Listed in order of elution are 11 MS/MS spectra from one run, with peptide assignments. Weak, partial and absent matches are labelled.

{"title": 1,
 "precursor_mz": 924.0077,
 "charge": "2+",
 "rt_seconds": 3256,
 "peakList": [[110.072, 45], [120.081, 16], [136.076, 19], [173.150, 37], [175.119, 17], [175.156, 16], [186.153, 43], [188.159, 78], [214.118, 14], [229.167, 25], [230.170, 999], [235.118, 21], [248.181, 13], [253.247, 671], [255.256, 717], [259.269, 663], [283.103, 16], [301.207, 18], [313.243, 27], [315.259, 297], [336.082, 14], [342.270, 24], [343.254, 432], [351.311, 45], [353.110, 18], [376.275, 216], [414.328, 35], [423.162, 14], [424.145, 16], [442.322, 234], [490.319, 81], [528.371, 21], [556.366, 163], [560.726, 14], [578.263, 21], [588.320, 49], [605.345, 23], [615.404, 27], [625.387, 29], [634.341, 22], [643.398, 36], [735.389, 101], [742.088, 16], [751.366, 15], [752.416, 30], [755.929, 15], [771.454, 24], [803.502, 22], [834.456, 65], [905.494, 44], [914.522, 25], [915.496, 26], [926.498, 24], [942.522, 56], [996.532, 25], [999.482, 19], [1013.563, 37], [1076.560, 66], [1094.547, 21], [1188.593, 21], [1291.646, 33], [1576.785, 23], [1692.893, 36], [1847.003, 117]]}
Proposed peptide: (tmt)-IVNSQGNAVFD(-h2o)DK(tmt)
Assignment confidence: 45%
Could also be: (tmt)-IVNSQGNAVFDD(-h2o)K(tmt) - 45%
Same sequence; the site is what is uncertain.
Protein: Cupin type-1 domain-containing protein (KIW84_061704, A0A9D4W4Y0)
Peaks accounted for (first sequence): 230.170 -> tag ion, 343.254 -> b1, 315.259 -> a1, 442.322 -> b2, 376.275 -> y1, 556.366 -> b3, 1847.003 -> precursor, 735.389 -> y4, 1076.560 -> y8, 834.456 -> y5, 942.522 -> b7, 588.320 -> y3, 905.494 -> y6, 1013.563 -> b8, 643.398 -> b4, 414.328 -> a2, 1291.646 -> y10, 625.387 -> b4-H2O, 615.404 -> a4, 915.496 -> precursor-NH3^2, 996.532 -> b8-NH3, 914.522 -> a7, 771.454 -> b5, 528.371 -> a3, 120.081 -> imm. F

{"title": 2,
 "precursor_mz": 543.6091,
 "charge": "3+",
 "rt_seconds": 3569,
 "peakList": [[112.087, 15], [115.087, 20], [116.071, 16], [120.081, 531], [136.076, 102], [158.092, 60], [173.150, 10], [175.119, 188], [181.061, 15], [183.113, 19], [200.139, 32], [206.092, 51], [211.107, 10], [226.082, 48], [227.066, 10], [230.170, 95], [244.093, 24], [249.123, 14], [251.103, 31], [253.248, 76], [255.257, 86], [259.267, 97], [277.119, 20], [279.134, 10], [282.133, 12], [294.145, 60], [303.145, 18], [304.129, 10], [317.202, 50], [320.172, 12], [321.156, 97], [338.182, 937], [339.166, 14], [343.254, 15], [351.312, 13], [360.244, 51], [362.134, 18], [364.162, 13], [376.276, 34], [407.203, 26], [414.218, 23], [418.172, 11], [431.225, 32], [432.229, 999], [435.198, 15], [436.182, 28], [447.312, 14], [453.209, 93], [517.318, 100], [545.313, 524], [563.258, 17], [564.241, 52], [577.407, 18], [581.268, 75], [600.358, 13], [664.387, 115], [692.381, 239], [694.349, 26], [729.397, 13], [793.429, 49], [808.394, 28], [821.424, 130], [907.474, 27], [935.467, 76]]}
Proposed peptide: (tmt)-SDLFENLQN(deam)YR
Assignment confidence: 99%
Could also be: none found
Theoretical neutral mass: 1627.8045 Da
Matched intensity: 85%
Residues the ladder does not order: none
Peaks accounted for: 432.229 -> b2, 338.182 -> y2, 120.081 -> imm. F, 545.313 -> b3, 692.381 -> b4, 175.119 -> y1, 821.424 -> b5, 664.387 -> a4, 136.076 -> imm. Y, 517.318 -> a3, 321.156 -> y2-NH3, 230.170 -> tag ion, 453.209 -> y3, 935.467 -> b6, 581.268 -> y4, 158.092 -> y1-NH3, 564.241 -> y4-NH3, 317.202 -> b1, 793.429 -> a5, 226.082 -> internal EN-H2O, 808.394 -> y6, 436.182 -> y3-NH3, 907.474 -> a6, 694.349 -> y5, 244.093 -> internal EN, 414.218 -> b2-H2O, 277.119 -> internal FE, 563.258 -> y4-H2O, 435.198 -> y3-H2O, 112.087 -> imm. R-NH3, 339.166 -> y5-NH3^2, 249.123 -> internal FE-CO, 320.172 -> y2-H2O

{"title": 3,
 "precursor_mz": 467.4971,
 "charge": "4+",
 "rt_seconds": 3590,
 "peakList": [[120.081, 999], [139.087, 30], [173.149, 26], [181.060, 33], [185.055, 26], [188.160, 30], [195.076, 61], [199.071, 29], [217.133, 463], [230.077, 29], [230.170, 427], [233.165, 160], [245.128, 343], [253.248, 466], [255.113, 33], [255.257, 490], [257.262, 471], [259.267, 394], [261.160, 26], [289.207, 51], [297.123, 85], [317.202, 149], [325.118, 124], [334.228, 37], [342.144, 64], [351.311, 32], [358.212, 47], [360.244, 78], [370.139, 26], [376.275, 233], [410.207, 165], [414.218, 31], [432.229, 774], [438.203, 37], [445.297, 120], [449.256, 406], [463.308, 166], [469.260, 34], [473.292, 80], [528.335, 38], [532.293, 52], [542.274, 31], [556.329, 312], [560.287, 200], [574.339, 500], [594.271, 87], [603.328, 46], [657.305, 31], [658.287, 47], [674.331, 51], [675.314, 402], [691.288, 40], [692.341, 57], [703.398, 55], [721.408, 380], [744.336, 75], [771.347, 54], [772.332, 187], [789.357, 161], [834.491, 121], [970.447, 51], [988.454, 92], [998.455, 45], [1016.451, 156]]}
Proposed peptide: (tmt)-SDQDNPFIFE(-h2o)SK(tmt)
Assignment confidence: 65%
Could also be: (tmt)-SDQDNPFIFES(-h2o)K(tmt) - 25%
Same sequence; the site is what is uncertain.
Peaks accounted for (first sequence): 120.081 -> imm. F, 432.229 -> b2, 574.339 -> y3, 217.133 -> internal PF-CO, 230.170 -> tag ion, 675.314 -> b4, 721.408 -> y4, 245.128 -> internal PF, 556.329 -> y3-H2O, 376.275 -> y1, 560.287 -> b3, 772.332 -> b5-NH3, 463.308 -> y2, 789.357 -> b5, 233.165 -> internal FI-CO, 1016.451 -> b7-NH3, 317.202 -> b1, 834.491 -> y5, 445.297 -> y2-H2O, 703.398 -> y4-H2O, 771.347 -> b5-H2O, 532.293 -> a3, 289.207 -> a1, 658.287 -> b4-NH3, 358.212 -> internal PFI, 181.060 -> internal E(-h2o)S-H2O, 542.274 -> b3-H2O, 414.218 -> b2-H2O, 657.305 -> b4-H2O, 230.077 -> internal DN, 199.071 -> internal E(-h2o)S, 261.160 -> internal FI

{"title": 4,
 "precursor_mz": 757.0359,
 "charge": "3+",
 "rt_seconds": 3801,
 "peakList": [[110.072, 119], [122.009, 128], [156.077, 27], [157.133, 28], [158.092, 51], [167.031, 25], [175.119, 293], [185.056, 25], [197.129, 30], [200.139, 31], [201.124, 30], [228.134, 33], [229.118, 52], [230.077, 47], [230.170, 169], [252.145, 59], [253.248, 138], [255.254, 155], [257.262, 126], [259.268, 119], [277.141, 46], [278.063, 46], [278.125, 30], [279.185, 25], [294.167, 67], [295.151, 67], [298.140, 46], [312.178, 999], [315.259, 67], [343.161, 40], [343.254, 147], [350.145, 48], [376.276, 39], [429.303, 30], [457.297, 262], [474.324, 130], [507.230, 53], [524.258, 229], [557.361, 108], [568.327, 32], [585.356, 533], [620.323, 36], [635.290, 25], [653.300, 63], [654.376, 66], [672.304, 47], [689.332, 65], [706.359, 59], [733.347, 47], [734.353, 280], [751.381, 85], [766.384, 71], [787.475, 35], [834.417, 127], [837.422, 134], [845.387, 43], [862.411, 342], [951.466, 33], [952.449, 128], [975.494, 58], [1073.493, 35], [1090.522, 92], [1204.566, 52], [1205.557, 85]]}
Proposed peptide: [+229.1629]-LNQC[+45.9877]QLDNIN[+0.9840]ALEPDHR
Assignment confidence: 85%
Could also be: [+229.1629]-LNQC[+45.9877]QLDN[+0.9840]INALEPDHR - 5%
Same sequence; the site is what is uncertain.
Peaks accounted for (first sequence): 312.178 -> y2, 585.356 -> b3, 862.411 -> b5, 175.119 -> y1, 734.353 -> b4, 457.297 -> b2, 524.258 -> y4, 230.170 -> tag ion, 343.254 -> b1, 837.422 -> y7, 952.449 -> y8, 834.417 -> a5, 110.072 -> imm. H, 557.361 -> a3, 1090.522 -> b7, 766.384 -> y6, 294.167 -> y2-H2O, 295.151 -> y2-NH3, 315.259 -> a1, 653.300 -> y5, 706.359 -> a4, 975.494 -> b6, 507.230 -> y4-NH3, 229.118 -> internal LD, 1204.566 -> b8, 158.092 -> y1-NH3, 350.145 -> internal PDH, 230.077 -> internal DN, 278.063 -> internal QC[+45.9877], 845.387 -> b5-NH3, 343.161 -> internal LDN, 1073.493 -> b7-NH3, 228.134 -> internal NI, 568.327 -> b3-NH3, 200.139 -> internal NI-CO, 201.124 -> internal LD-CO, 429.303 -> a2, 635.290 -> y5-H2O

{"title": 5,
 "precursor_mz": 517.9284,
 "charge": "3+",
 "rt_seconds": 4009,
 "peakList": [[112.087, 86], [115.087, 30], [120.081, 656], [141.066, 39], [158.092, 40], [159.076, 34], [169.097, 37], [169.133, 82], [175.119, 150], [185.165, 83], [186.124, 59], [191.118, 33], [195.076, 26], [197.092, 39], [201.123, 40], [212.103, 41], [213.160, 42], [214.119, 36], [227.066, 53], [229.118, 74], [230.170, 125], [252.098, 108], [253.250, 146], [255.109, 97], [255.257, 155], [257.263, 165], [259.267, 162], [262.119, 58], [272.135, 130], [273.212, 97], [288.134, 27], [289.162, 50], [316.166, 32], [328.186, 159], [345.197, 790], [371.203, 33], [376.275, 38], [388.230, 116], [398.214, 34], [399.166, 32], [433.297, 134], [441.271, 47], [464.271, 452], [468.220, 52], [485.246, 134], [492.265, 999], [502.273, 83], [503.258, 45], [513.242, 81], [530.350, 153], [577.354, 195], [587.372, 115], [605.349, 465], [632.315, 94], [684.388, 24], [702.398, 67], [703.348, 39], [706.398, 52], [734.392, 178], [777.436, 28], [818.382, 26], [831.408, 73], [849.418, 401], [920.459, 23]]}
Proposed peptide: (tmt)-DFLEDAFN(-nh3)VNR
Assignment confidence: 70%
Could also be: (tmt)-DFLEDAFNVN(-nh3)R - 5%; other - 25%
Same sequence; the site is what is uncertain.
Peaks accounted for (first sequence): 492.265 -> b2, 345.197 -> b1, 120.081 -> imm. F, 605.349 -> b3, 464.271 -> a2, 849.418 -> b5, 577.354 -> a3, 734.392 -> b4, 175.119 -> y1, 485.246 -> y4, 272.135 -> y2-NH3, 230.170 -> tag ion, 388.230 -> y3, 632.315 -> y5, 112.087 -> imm. R-NH3, 831.408 -> b5-H2O, 186.124 -> internal VN-CO, 468.220 -> y4-NH3, 706.398 -> a4, 289.162 -> y2, 158.092 -> y1-NH3, 197.092 -> internal N(-nh3)V, 703.348 -> y6, 169.097 -> internal N(-nh3)V-CO, 214.119 -> internal VN, 371.203 -> y3-NH3, 818.382 -> y7, 920.459 -> b6

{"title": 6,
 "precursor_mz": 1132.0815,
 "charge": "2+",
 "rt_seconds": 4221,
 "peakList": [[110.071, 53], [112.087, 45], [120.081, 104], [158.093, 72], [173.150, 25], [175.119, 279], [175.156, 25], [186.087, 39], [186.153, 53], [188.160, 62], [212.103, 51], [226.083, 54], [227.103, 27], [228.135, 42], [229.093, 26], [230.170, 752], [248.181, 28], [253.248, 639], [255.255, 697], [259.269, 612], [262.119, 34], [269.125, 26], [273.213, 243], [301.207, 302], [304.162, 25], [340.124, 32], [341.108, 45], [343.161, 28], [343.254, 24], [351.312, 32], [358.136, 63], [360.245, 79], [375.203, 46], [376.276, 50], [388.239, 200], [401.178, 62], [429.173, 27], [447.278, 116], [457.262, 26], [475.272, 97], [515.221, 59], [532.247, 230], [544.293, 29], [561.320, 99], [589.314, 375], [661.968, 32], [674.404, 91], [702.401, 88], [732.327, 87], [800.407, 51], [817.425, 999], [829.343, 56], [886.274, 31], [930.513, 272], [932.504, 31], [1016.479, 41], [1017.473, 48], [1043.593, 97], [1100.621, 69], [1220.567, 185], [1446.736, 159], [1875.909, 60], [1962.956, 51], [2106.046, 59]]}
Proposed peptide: (tmt)-ASSNLDLLGFGINAENNQ(deam)R
Assignment confidence: 98%
Could also be: none found
Theoretical neutral mass: 2262.1443 Da
Matched intensity: 67%
Residues the ladder does not order: G11-N13, A14-E15
Peaks accounted for: 817.425 -> b6, 230.170 -> tag ion, 589.314 -> b4, 301.207 -> b1, 175.119 -> y1, 930.513 -> b7, 273.213 -> a1, 532.247 -> y4, 388.239 -> b2, 1220.567 -> y11, 1446.736 -> y13, 447.278 -> a3, 120.081 -> imm. F, 561.320 -> a4, 475.272 -> b3, 1043.593 -> b8, 674.404 -> a5, 702.401 -> b5, 732.327 -> y6, 360.245 -> a2, 158.093 -> y1-NH3, 1100.621 -> b9, 358.136 -> internal ENN, 401.178 -> y3-NH3, 1875.909 -> y17, 515.221 -> y4-NH3, 829.343 -> y7-NH3, 1962.956 -> y18, 375.203 -> internal LGFG, 112.087 -> imm. R-NH3, 228.135 -> internal NL, 1016.479 -> y9, 186.087 -> internal NA, 262.119 -> internal GFG, 340.124 -> internal ENN-H2O, 343.161 -> internal NLD, 429.173 -> internal NAEN, 229.093 -> internal NN, 457.262 -> b3-H2O, 304.162 -> y2

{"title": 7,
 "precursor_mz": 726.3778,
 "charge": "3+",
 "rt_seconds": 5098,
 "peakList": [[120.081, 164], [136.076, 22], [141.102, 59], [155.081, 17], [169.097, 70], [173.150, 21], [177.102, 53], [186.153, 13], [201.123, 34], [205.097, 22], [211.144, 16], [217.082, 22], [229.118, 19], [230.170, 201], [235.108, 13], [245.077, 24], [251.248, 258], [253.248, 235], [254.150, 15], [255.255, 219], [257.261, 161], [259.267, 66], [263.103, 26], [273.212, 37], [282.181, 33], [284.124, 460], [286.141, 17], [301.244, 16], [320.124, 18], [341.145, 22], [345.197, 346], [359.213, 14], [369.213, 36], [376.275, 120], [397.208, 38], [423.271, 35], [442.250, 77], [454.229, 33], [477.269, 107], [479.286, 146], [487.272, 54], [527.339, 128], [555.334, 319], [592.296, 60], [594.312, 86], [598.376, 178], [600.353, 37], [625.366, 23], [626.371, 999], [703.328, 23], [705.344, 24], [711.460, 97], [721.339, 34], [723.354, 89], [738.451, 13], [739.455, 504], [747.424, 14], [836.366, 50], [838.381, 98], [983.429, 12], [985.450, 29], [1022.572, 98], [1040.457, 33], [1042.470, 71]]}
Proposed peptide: [+229.1629]-DPLAIPADLGFDEDCK[+229.1629]
Assignment confidence: 90%
Could also be: none found
Protein: NADPH-dependent aldehyde reductase 1 (KIW84_030484, A0A9D4XPH4)
Peaks accounted for: 626.371 -> b4, 739.455 -> b5, 284.124 -> internal PAD, 345.197 -> b1, 555.334 -> b3, 230.170 -> tag ion, 598.376 -> a4, 120.081 -> imm. F, 479.286 -> y2, 527.339 -> a3, 376.275 -> y1, 838.381 -> y5, 1022.572 -> b8, 711.460 -> a5, 723.354 -> y4, 594.312 -> y3, 442.250 -> b2, 1042.470 -> y7, 169.097 -> internal PA, 141.102 -> internal PA-CO, 177.102 -> internal GF-CO, 397.208 -> internal IPAD, 201.123 -> internal DL-CO, 454.229 -> internal PADLG, 282.181 -> internal PLA, 985.450 -> y6, 263.103 -> internal FD, 245.077 -> internal DE, 705.344 -> y4-H2O, 217.082 -> internal DE-CO, 205.097 -> internal GF, 229.118 -> internal DL, 320.124 -> internal GFD, 286.141 -> internal DLG, 211.144 -> internal PL, 235.108 -> internal FD-CO

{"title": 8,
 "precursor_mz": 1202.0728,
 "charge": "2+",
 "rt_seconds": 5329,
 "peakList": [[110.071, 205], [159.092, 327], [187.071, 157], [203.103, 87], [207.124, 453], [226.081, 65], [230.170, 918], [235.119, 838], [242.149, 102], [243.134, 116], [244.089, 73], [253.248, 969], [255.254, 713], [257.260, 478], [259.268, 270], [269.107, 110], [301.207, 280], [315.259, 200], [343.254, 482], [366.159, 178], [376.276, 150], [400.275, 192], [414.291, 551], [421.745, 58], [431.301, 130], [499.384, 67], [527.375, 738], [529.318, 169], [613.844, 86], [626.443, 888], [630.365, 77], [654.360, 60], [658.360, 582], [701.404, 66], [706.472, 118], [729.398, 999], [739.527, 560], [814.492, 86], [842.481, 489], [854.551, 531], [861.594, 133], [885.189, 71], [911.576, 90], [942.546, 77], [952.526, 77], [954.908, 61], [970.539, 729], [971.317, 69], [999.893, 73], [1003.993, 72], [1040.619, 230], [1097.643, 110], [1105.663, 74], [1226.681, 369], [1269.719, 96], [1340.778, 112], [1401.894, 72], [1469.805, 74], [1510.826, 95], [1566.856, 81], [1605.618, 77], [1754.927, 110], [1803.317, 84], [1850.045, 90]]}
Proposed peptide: [+229.1629]-IALVIDGEGELEM[+15.9949]AC[+45.9877]PHMPS
Assignment confidence: 55%
Could also be: [+229.1629]-IALVIDGEGELEMAC[+45.9877]PHM[+15.9949]PS - 25%; [+229.1629]-IALVIDGEGELEMAC[+45.9877]PH[+15.9949]MPS - 5%; other - 15%
Same sequence; the site is what is uncertain.
Protein: p54 protein (p54, O49927)
Peaks accounted for (first sequence): 230.170 -> tag ion, 626.443 -> b4, 527.375 -> b3, 739.527 -> b5, 414.291 -> b2, 854.551 -> b6, 343.254 -> b1, 1226.681 -> b10, 1040.619 -> b8, 110.071 -> imm. H, 315.259 -> a1, 366.159 -> internal PHM, 1097.643 -> b9, 911.576 -> b7, 203.103 -> y2, 499.384 -> a3

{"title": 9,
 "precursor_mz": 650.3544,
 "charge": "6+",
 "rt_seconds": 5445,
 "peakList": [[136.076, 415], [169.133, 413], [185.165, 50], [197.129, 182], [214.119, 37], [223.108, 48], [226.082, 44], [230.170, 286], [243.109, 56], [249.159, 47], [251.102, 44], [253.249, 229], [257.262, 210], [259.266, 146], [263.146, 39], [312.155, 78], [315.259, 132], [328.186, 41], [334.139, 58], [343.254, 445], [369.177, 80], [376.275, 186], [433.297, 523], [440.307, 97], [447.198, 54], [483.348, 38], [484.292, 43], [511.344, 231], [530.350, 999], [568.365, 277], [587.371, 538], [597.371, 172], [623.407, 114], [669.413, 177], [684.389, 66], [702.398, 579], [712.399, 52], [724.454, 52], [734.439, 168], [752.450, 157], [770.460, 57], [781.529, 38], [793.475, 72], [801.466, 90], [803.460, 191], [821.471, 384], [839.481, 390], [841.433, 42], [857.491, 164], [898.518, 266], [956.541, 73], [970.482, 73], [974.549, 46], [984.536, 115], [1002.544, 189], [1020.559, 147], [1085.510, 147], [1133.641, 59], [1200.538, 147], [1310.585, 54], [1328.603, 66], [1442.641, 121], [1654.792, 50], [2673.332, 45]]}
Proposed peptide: (tmt)-LPAGTTSYLVNQDDEEDLRLVDLVIPVN(deam)GPGK(tmt)
Assignment confidence: 99%
Could also be: none found
Theoretical neutral mass: 3896.0825 Da
Matched intensity: 70%
Residues the ladder does not order: V10-I25
Peaks accounted for: 530.350 -> y3, 702.398 -> y5, 587.371 -> y4, 433.297 -> y2, 343.254 -> b1, 136.076 -> imm. Y, 169.133 -> internal PV-CO, 839.481 -> b7-H2O, 230.170 -> tag ion, 568.365 -> b4, 898.518 -> y7, 511.344 -> b3, 1002.544 -> b8-H2O, 376.275 -> y1, 197.129 -> internal PV, 669.413 -> b5, 857.491 -> b7, 752.450 -> b6-H2O, 1020.559 -> b8, 315.259 -> a1, 440.307 -> b2, 801.466 -> y6, 369.177 -> internal PVN(deam)G, 312.155 -> internal PVN(deam), 1133.641 -> b9, 770.460 -> b6, 243.109 -> internal NQ, 223.108 -> internal SY-CO, 251.102 -> internal SY, 328.186 -> internal LVD, 483.348 -> a3, 214.119 -> internal VN

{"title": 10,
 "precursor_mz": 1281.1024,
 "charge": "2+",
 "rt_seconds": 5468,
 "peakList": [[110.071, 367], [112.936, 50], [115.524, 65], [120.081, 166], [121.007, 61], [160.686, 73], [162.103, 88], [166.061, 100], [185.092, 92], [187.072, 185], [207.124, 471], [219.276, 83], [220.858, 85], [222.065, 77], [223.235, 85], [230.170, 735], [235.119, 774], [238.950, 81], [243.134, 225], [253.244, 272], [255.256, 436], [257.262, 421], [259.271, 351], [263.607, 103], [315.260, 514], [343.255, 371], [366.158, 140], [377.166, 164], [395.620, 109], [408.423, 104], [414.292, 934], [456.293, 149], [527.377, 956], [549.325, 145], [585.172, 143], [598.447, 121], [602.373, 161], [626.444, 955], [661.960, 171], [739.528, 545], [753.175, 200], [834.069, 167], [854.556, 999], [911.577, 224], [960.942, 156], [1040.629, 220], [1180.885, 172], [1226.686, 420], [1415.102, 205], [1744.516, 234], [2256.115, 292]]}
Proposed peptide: [+229.1629]-IALVIDGEGELEMAC[+45.9877]PHMPSSS
Assignment confidence: 90%
Could also be: none found
Protein: p54 protein (p54, O49927)
Peaks accounted for: 854.556 -> b6, 527.377 -> b3, 626.444 -> b4, 414.292 -> b2, 235.119 -> internal PH, 230.170 -> tag ion, 739.528 -> b5, 315.260 -> a1, 207.124 -> internal PH-CO, 1226.686 -> b10, 343.255 -> b1, 110.071 -> imm. H, 243.134 -> internal EL, 911.577 -> b7, 1040.629 -> b8, 187.072 -> internal GE, 377.166 -> y4, 366.158 -> internal PHM, 598.447 -> a4, 185.092 -> internal PS

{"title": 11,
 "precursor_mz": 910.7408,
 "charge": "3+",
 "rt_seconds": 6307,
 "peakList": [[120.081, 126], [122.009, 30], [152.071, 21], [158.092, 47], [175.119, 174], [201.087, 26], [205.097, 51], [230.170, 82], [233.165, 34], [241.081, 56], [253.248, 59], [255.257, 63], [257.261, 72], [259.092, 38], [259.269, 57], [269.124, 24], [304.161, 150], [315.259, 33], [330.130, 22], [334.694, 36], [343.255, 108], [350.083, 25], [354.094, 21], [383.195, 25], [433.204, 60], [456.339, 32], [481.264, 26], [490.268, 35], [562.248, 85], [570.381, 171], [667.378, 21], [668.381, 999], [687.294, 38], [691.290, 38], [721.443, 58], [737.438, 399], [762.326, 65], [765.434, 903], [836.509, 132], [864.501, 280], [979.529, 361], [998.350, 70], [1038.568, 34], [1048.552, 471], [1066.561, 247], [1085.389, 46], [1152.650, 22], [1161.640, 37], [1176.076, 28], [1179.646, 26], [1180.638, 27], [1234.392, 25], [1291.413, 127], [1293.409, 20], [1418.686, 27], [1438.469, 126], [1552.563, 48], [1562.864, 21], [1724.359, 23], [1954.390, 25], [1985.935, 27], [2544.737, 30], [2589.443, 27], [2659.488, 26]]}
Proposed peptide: [+229.1629]-LLD[-18.0106]DPVDSIIFGC[+45.9877]SSC[+45.9877]AEEEER
Assignment confidence: 20%
Could also be: [+229.1629]-LLDD[-18.0106]PVDSIIFGC[+45.9877]SSC[+45.9877]AEEEER - 20%; other - 60%
Same sequence; the site is what is uncertain.
Peaks accounted for (first sequence): 668.381 -> b4, 765.434 -> b5, 1048.552 -> b8-H2O, 737.438 -> a5, 979.529 -> b7, 864.501 -> b6, 1066.561 -> b8, 175.119 -> y1, 304.161 -> y2, 836.509 -> a6, 1291.413 -> y11, 120.081 -> imm. F, 1438.469 -> y12, 343.255 -> b1, 562.248 -> y4, 230.170 -> tag ion, 998.350 -> y8, 762.326 -> y6, 433.204 -> y3, 241.081 -> internal EE-H2O, 205.097 -> internal FG, 158.092 -> y1-NH3, 1085.389 -> y9, 259.092 -> internal EE, 691.290 -> y5, 1161.640 -> b9-H2O, 1038.568 -> a8, 315.259 -> a1, 456.339 -> b2, 201.087 -> internal AE, 1179.646 -> b9, 1234.392 -> y10, 350.083 -> internal C[+45.9877]AE, 330.130 -> internal AEE, 354.094 -> internal FGC[+45.9877]

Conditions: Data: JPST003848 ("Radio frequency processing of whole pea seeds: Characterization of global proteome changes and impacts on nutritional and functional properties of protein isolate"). Taxonomy: Lathyrus oleraceus subsp. oleraceus. Protein isolate from pea seeds, TMT labelling, fractionation into 8 fractions per plex, LC-MS/MS on Q Exactive. Sample details: material: seed protein isolate. Proteins were proteolysed with trypsin. The mass spectrometer used for acquisition was Q Exactive.